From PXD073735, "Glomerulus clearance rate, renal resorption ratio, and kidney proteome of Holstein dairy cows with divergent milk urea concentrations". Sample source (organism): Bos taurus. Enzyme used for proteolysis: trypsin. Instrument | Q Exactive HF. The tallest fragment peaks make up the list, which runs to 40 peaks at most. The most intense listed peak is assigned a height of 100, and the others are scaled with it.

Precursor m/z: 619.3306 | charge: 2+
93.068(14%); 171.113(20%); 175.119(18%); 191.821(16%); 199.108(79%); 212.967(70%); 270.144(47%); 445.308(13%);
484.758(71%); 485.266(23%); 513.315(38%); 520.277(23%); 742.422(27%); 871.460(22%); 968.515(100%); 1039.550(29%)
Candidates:
#1 TPAPETQPALGR [0.99]
Intensity explained: 78% | Source protein: Ladinin 1 (LAD1, A0A3S5ZP82)
Assigned peaks: 968.515 [y9], 199.108 [b2], 484.758 [y9++], 270.144 [b3], 513.315 [y5], 1039.550 [y10], 742.422 [y7], 520.277 [y10++], 871.460 [y8], 171.113 [a2], 175.119 [y1]